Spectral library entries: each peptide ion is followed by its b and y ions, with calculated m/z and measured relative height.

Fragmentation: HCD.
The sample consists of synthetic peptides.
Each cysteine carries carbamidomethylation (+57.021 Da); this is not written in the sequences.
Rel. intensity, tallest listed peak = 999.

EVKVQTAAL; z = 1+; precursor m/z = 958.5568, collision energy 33
203.139 : 70 [y2]
357.213 : 390 [b3]
375.224 : 80 [y4]
456.282 : 999 [b4]
503.282 : 170 [y5]
584.340 : 569 [b5]
602.351 : 90 [y6]
685.388 : 140 [b6]
730.446 : 290 [y7]
756.425 : 300 [b7]
827.462 : 340 [b8]

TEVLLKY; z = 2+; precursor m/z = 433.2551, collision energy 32
182.081 : 180 [y1]
231.098 : 999 [b2]
268.676 : 20 [y4²⁺]
310.176 : 799 [y2]
330.166 : 230 [b3]
423.260 : 290 [y3]
443.250 : 60 [b4]
536.344 : 180 [y4]
635.413 : 260 [y5]
764.455 : 50 [y6]

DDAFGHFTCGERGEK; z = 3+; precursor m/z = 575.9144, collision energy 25
147.113 : 70 [y1]
231.061 : 470 [b2]
245.143 : 20 [y4²⁺]
302.098 : 360 [b3]
418.190 : 20 [y7²⁺]
449.167 : 40 [b4]
468.714 : 50 [y8²⁺]
489.278 : 10 [y4]
506.188 : 10 [b5]
542.248 : 140 [y9²⁺]
610.777 : 240 [y10²⁺]
639.288 : 999 [y11²⁺]
643.247 : 30 [b6]
675.342 : 40 [y6]
712.822 : 909 [y12²⁺]
748.341 : 729 [y13²⁺]
790.315 : 160 [b7]
805.854 : 60 [y14²⁺]
835.373 : 30 [y7]
936.420 : 30 [y8]
1083.489 : 40 [y9]

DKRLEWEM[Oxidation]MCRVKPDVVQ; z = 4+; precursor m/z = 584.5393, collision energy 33
147.076 : 999 [y1]
244.129 : 20 [b2]
246.145 : 150 [y2]
321.682 : 20 [b5²⁺]
400.230 : 20 [b3]
411.214 : 20 [y10³⁺]
414.722 : 40 [b6²⁺]
479.243 : 50 [b7²⁺]
552.761 : 40 [b8²⁺]
557.293 : 20 [y5]
593.621 : 20 [b13³⁺]
618.281 : 10 [b9²⁺]
625.972 : 30 [b14³⁺]
642.357 : 50 [b5]
664.315 : 130 [b15³⁺]
689.836 : 10 [y11²⁺]
697.338 : 130 [b16³⁺]
698.009 : 100 [y16³⁺]
730.360 : 20 [b17³⁺]
754.357 : 10 [y12²⁺]
776.347 : 20 [b11²⁺]
825.881 : 20 [b12²⁺]
828.436 : 20 [b6]
889.929 : 40 [b13²⁺]
957.479 : 20 [b7]
995.968 : 40 [b15²⁺]
1045.503 : 10 [b16²⁺]
1046.510 : 10 [y16²⁺]

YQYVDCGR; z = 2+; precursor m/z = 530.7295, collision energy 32
175.119 : 30 [y1]
232.140 : 30 [y2]
292.129 : 549 [b2]
303.637 : 20 [y5²⁺]
392.171 : 430 [y3]
455.193 : 60 [b3]
507.198 : 280 [y4]
606.266 : 310 [y5]
769.330 : 999 [y6]
897.388 : 40 [y7]

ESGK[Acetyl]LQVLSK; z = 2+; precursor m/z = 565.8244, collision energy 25
147.113 : 130 [y1]
217.082 : 70 [b2]
234.145 : 539 [y2]
347.229 : 350 [y3]
429.276 : 90 [y7²⁺]
444.209 : 80 [b4]
446.297 : 340 [y4]
457.787 : 220 [y8²⁺]
501.303 : 100 [y9²⁺]
574.356 : 659 [y5]
685.352 : 20 [b6]
687.440 : 999 [y6]
784.420 : 40 [b7]
857.545 : 50 [y7]
897.504 : 50 [b8]
914.567 : 250 [y8]
984.536 : 20 [b9]
1001.599 : 30 [y9]

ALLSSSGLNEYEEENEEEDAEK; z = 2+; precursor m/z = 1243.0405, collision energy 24
147.113 : 230 [y1]
185.128 : 220 [b2]
276.155 : 190 [y2]
298.213 : 340 [b3]
347.193 : 380 [y3]
385.245 : 320 [b4]
462.219 : 470 [y4]
559.309 : 200 [b6]
591.262 : 450 [y5]
616.330 : 340 [b7]
720.305 : 549 [y6]
729.414 : 589 [b8]
843.457 : 250 [b9]
849.347 : 260 [y7]
963.390 : 809 [y8]
972.500 : 729 [b10]
1007.406 : 90 [y17²⁺]
1050.922 : 400 [y18²⁺]
1092.433 : 759 [y9]
1094.438 : 739 [y19²⁺]
1135.563 : 509 [b11]
1150.980 : 619 [y20²⁺]
1221.475 : 929 [y10]
1264.606 : 370 [b12]
1350.518 : 999 [y11]
1393.648 : 140 [b13]
1513.581 : 819 [y12]
1522.691 : 270 [b14]
1642.624 : 470 [y13]
1756.667 : 619 [y14]
1869.751 : 90 [y15]
1926.772 : 220 [y16]

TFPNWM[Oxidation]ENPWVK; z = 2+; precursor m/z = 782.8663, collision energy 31
147.113 : 240 [y1]
246.181 : 170 [y2]
249.123 : 130 [b2]
432.261 : 40 [y3]
529.313 : 410 [y4]
553.260 : 40 [y8²⁺]
610.282 : 50 [y9²⁺]
643.356 : 120 [y5]
658.808 : 999 [y10²⁺]
732.342 : 40 [y11²⁺]
772.399 : 140 [y6]
919.434 : 140 [y7]
1105.514 : 210 [y8]
1219.556 : 110 [y9]
1316.609 : 170 [y10]